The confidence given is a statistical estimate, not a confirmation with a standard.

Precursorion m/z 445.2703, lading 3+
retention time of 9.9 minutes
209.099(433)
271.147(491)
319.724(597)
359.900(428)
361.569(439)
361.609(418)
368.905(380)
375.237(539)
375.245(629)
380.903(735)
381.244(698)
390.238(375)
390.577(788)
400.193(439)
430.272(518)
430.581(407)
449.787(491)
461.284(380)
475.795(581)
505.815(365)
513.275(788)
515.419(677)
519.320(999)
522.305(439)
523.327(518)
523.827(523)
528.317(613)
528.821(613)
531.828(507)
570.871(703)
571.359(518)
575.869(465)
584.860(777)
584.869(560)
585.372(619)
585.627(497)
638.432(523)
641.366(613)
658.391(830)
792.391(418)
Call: RNELKKKASLF, 0.99
Modified residues: none
Elemental formula: C60H104N18O16
Error: +1.0 ppm
Share of listed intensity explained: 31%
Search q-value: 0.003
Precursor neutral mass: 1332.789 Da
Order not fixed by the main ion series: R1-N2, K6-S9
What each peak is: 271.147 (b2) | 400.193 (b3) | 513.275 (b4) | 641.366 (b5) | 528.317 (b9++) | 584.860 (b10++) | 523.327 (y9-H2O++) | 475.795 (b8-H2O++) | 519.320 (b9-H2O++) | 523.827 (y9-H2O++ M+1) | 528.821 (b9++ M+1)

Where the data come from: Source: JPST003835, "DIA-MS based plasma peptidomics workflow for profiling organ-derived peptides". Sample from Mus musculus. Recorded for this sample: material: kidney; extract: endogenous peptide extract. No enzymatic digestion preceded the measurement of these peptides. Spectra were acquired on timsTOF HT.